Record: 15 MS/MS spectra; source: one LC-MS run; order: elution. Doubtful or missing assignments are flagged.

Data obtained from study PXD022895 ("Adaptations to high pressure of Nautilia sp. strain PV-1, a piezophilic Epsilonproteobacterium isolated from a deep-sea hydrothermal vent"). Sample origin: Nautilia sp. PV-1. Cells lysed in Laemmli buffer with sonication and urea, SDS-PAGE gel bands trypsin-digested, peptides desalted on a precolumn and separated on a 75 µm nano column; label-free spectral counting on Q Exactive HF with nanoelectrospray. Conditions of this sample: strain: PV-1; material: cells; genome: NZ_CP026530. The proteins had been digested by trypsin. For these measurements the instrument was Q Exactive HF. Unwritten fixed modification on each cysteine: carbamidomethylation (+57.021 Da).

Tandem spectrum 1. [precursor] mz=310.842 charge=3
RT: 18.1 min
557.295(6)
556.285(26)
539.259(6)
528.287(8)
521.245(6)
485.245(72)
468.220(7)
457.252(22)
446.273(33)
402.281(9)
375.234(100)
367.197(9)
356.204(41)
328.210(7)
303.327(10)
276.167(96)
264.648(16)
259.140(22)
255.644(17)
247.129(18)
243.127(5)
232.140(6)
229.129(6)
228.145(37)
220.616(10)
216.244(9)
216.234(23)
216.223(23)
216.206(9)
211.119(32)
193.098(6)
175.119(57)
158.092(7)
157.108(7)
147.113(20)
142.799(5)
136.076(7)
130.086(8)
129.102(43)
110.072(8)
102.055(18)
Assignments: [(102.055, "immonium E"), (157.108, "y1-H2O"), (158.092, "y1-NH3"), (175.119, "y1"), (211.119, "b2-NH3"), (228.145, "b2"), (243.127, "b4^2"), (259.140, "y2-NH3"), (276.167, "y2"), (328.210, "a3"), (356.204, "b3"), (375.234, "y3"), (446.273, "y4"), (457.252, "a4"), (468.220, "b4-NH3"), (485.245, "b4"), (528.287, "a5"), (539.259, "b5-NH3"), (556.285, "b5")]
Suggested sequence: ARQEAVTR, high, 99%
Modified residues: none

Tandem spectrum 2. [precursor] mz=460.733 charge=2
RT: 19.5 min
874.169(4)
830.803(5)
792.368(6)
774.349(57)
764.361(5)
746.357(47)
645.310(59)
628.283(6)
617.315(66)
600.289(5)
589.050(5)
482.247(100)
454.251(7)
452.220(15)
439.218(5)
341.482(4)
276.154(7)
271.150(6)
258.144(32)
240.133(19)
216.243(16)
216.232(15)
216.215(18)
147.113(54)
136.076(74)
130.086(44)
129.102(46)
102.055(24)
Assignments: [(102.055, "immonium E"), (129.102, "y1-H2O"), (130.086, "y1-NH3"), (136.076, "immonium Y"), (147.113, "y1"), (258.144, "y2-H2O"), (271.150, "b3"), (276.154, "y2"), (439.218, "y3"), (452.220, "parent-NH3^2"), (454.251, "a5"), (482.247, "b5"), (617.315, "a6"), (628.283, "b6-NH3"), (645.310, "b6"), (746.357, "a7"), (764.361, "y7"), (774.349, "b7")]
Suggested sequence: RGGPNYEK, high, 99%
Modified residues: none

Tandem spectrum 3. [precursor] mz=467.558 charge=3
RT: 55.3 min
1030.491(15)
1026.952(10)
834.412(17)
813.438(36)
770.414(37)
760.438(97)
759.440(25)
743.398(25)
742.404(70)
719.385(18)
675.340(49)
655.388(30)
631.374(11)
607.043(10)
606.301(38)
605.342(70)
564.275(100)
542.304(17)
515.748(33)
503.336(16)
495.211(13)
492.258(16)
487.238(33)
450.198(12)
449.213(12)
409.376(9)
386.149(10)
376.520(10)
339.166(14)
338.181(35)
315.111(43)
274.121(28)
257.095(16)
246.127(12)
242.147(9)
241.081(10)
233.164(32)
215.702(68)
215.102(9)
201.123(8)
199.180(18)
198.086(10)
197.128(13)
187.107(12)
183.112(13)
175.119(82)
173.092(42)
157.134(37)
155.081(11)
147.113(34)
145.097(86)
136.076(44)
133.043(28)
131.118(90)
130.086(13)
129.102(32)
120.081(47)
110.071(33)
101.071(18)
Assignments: [(110.071, "immonium H"), (133.043, "immonium C(cam)"), (175.119, "y1"), (246.127, "a2"), (274.121, "b2"), (315.111, "internal CPG"), (376.520, "y10^3"), (386.149, "internal PGCA"), (487.238, "y8^2"), (515.748, "y9^2"), (564.275, "y10^2"), (605.342, "y5"), (742.404, "y6"), (813.438, "y7"), (1030.491, "y9")]
Suggested sequence: LCPGCAHSMIVR, high, 99%
Modified residues: only the fixed ones

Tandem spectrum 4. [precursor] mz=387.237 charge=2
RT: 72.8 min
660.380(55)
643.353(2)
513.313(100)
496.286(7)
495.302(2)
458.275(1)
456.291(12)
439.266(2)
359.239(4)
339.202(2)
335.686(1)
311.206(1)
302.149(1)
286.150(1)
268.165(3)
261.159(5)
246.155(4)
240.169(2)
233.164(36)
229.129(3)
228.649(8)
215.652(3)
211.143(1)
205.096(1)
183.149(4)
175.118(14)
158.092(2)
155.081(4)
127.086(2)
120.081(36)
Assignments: [(120.081, "immonium F"), (127.086, "internal GP-CO"), (155.081, "internal GP"), (158.092, "y1-NH3"), (175.118, "y1"), (183.149, "internal PI-CO"), (205.096, "internal FG"), (211.143, "internal PI"), (228.649, "y4^2"), (229.129, "y2-NH3"), (233.164, "a2"), (246.155, "y2"), (261.159, "b2"), (268.165, "internal GPI"), (302.149, "internal FGP"), (339.202, "internal GPIA"), (359.239, "y3"), (439.266, "y4-NH3"), (456.291, "y4"), (496.286, "y5-NH3"), (513.313, "y5"), (643.353, "y6-NH3"), (660.380, "y6")]
Suggested sequence: IFGPIAR, high, 99%
Modified residues: none

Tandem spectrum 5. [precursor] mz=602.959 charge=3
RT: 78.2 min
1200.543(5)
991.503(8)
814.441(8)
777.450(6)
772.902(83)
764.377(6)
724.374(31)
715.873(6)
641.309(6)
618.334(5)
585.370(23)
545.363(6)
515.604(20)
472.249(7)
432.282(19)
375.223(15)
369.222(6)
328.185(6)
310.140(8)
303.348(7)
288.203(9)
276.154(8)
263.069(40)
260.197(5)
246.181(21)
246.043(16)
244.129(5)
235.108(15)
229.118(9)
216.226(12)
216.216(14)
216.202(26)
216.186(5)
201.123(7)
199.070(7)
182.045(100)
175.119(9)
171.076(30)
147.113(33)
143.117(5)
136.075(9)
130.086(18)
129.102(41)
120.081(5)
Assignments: [(129.102, "y1-H2O"), (130.086, "y1-NH3"), (147.113, "y1"), (199.070, "b2-CH4SO"), (246.181, "y2"), (263.069, "b2"), (310.140, "internal PPD"), (432.282, "y4"), (515.604, "y14^3"), (545.363, "y5"), (618.334, "y11^2"), (724.374, "y13^2"), (772.902, "y14^2"), (777.450, "y7")]
Suggested sequence: DM[+15.9949]PPDTKDNTMLSVVK, high, 99%
Modified residues: oxidation on M2

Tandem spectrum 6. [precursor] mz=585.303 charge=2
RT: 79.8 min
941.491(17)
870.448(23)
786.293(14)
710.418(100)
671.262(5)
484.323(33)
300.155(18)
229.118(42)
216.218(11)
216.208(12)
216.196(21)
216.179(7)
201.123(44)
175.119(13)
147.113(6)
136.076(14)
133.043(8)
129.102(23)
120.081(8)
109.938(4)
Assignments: [(133.043, "immonium C(cam)"), (175.119, "y1"), (201.123, "a2"), (229.118, "b2"), (300.155, "b3"), (484.323, "y4"), (710.418, "y6"), (870.448, "y7"), (941.491, "y8")]
Suggested sequence: DLACPEPVLR, high, 99%
Modified residues: only the fixed ones

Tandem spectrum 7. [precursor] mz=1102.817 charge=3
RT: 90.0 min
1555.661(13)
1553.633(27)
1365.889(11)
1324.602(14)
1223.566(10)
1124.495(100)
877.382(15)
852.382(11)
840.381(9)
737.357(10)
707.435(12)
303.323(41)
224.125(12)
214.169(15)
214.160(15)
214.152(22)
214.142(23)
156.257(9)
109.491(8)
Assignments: [(737.357, "y7"), (852.382, "y8"), (877.382, "y17^2"), (1124.495, "y11"), (1223.566, "y12"), (1324.602, "y13"), (1553.633, "b14"), (1555.661, "y15")]
Suggested sequence: ACGMEGVRPGM[+15.9949]YVEPTCATVGSQDTTGAMTR, very low, 30%; or ACGM[+15.9949]EGVRPGMYVEPTCATVGSQDTTGAMTR, very low, 30%; or anything else, low, 40%
Positional isomers that this scan does not fully resolve.

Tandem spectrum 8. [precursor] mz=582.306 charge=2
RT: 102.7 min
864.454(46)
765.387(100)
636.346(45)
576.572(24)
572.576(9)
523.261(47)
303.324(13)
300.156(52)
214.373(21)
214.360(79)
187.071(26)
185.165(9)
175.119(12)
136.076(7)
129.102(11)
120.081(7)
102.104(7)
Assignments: [(120.081, "immonium F"), (175.119, "y1"), (187.071, "b2"), (300.156, "b3"), (523.261, "y5"), (636.346, "y6"), (765.387, "y7"), (864.454, "y8")]
Suggested sequence: GELVEIGGSFR, high, 99%
Modified residues: none

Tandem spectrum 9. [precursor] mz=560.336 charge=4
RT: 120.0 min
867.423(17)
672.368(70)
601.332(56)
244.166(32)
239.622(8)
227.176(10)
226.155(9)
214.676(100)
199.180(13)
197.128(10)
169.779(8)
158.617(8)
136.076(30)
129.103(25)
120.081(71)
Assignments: [(120.081, "immonium F"), (129.103, "y1-H2O"), (197.128, "internal PV"), (199.180, "a2"), (226.155, "y2-H2O"), (227.176, "b2"), (244.166, "y2"), (601.332, "y6"), (672.368, "y7")]
Suggested sequence: LIKEQISKPVVAFIAGQTAPK, low, 60%; or anything else, low, 40%

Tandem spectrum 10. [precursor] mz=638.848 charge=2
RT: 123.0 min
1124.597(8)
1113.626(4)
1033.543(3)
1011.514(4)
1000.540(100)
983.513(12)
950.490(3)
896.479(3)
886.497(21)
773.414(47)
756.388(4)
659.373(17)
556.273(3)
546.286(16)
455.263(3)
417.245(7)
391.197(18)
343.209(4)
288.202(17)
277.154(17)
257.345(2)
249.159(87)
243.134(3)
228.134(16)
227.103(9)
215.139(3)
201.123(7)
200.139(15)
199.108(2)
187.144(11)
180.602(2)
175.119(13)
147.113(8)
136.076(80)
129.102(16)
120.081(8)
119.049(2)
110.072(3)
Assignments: [(136.076, "immonium Y"), (175.119, "y1"), (200.139, "internal IN-CO"), (215.139, "internal IE-CO"), (228.134, "internal IN"), (243.134, "internal IE"), (249.159, "a2"), (277.154, "b2"), (288.202, "y2"), (391.197, "b3"), (417.245, "y3"), (455.263, "internal INLN"), (546.286, "y4"), (659.373, "y5"), (756.388, "y6-NH3"), (773.414, "y6"), (886.497, "y7"), (983.513, "y8-NH3"), (1000.540, "y8"), (1113.626, "y9")]
Suggested sequence: YINLNIEEIR, high, 99%
Modified residues: none

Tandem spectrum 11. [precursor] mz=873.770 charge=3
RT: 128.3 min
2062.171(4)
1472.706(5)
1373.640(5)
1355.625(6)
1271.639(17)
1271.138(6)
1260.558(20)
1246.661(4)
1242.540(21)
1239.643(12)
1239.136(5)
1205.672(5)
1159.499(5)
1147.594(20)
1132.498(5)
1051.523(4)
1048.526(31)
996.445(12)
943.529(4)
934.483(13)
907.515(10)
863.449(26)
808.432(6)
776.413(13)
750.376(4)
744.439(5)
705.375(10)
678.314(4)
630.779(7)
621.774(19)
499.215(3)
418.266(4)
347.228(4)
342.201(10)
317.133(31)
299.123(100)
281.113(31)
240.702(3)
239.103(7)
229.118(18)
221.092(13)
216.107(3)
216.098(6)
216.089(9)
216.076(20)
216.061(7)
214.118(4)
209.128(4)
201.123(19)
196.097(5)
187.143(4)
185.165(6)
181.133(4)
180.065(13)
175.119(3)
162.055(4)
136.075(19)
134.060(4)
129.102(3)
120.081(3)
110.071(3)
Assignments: [(110.071, "immonium H"), (129.102, "y1-H2O"), (136.075, "immonium Y"), (201.123, "y4-NH3^2"), (214.118, "internal VN"), (347.228, "y3"), (418.266, "y4"), (621.774, "b11-H2O^2"), (630.779, "b11^2"), (678.314, "b12-H2O^2"), (705.375, "y7"), (750.376, "b7"), (776.413, "y8"), (863.449, "y9"), (934.483, "y10"), (996.445, "b9"), (1048.526, "y11"), (1147.594, "y12"), (1159.499, "b10"), (1242.540, "b11-H2O"), (1246.661, "y13"), (1260.558, "b11"), (1355.625, "b12-H2O"), (1373.640, "b12"), (1472.706, "b13")]
Suggested sequence: ILEEHGAMDYTIVVNASASEAASLK, high, 99%
Modified residues: none

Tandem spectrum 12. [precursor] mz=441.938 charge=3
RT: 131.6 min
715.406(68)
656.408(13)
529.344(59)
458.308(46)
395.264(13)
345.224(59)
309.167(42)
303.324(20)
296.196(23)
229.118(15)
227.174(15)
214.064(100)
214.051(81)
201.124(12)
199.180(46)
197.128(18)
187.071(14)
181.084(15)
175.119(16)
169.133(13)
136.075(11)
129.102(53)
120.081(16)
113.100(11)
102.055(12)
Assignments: [(102.055, "immonium E"), (169.133, "internal VP-CO"), (175.119, "y1"), (187.071, "internal GE"), (197.128, "internal VP"), (199.180, "a2"), (201.124, "internal IS"), (227.174, "b2"), (296.196, "b3-H2O"), (345.224, "y3"), (395.264, "b4-H2O"), (458.308, "y4"), (529.344, "y5"), (715.406, "y7")]
Suggested sequence: LISVPVGEALIGR, high, 99%
Modified residues: none

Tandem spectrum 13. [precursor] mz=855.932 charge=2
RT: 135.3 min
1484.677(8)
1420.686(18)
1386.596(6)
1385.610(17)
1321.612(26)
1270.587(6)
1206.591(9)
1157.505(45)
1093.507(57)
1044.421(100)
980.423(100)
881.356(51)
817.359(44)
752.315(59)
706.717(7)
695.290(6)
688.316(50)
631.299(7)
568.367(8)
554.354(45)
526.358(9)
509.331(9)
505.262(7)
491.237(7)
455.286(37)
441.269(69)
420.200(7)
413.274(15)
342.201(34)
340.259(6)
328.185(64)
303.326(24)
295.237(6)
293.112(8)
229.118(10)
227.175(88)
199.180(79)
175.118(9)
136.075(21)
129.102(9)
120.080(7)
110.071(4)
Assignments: [(136.075, "immonium Y"), (175.118, "y1"), (199.180, "a2"), (227.175, "b2"), (229.118, "internal DL"), (293.112, "internal YE"), (328.185, "internal IVD"), (342.201, "internal DLL"), (413.274, "a4"), (420.200, "y3"), (441.269, "b4"), (491.237, "y4"), (505.262, "internal DLLY"), (526.358, "a5"), (554.354, "b5"), (631.299, "y6-CH4SO"), (688.316, "y7-CH4SO"), (695.290, "y6"), (752.315, "y7"), (817.359, "y8-CH4SO"), (881.356, "y8"), (980.423, "y9-CH4SO"), (1044.421, "y9"), (1093.507, "y10-CH4SO"), (1157.505, "y10"), (1206.591, "y11-CH4SO"), (1270.587, "y11"), (1321.612, "y12-CH4SO"), (1385.610, "y12"), (1420.686, "y13-CH4SO"), (1484.677, "y13")]
Suggested sequence: LIVDLLYEGGM[+15.9949]ANMR, fairly high, 95%
Modified residues: oxidation on M11

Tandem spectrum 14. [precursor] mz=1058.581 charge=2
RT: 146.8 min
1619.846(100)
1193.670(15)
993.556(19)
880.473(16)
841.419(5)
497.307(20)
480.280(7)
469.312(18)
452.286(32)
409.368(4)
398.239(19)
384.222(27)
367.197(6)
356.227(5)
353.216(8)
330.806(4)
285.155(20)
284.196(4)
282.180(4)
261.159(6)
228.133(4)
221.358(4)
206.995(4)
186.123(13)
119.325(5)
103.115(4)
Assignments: [(228.133, "internal LN"), (284.196, "b3"), (285.155, "internal GLN"), (384.222, "internal GLNV"), (398.239, "b4"), (469.312, "a5"), (480.280, "b5-NH3"), (497.307, "b5"), (880.473, "y7"), (993.556, "y8"), (1193.670, "y10"), (1619.846, "y14")]
Suggested sequence: LGLNVPDDVTVLTYQDIIK, fairly high, 90%
Modified residues: none

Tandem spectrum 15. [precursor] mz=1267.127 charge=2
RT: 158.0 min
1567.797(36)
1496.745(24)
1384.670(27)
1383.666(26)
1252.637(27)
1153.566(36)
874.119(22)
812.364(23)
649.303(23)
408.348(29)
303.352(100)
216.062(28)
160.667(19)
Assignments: [(649.303, "y6"), (812.364, "y7"), (1153.566, "y10"), (1252.637, "y11"), (1383.666, "y12"), (1384.670, "y12 M+1"), (1496.745, "y13"), (1567.797, "y14")]
Suggested sequence: VATATSSQGYALMVEVLYQASGMR, fairly high, 90%
Modified residues: none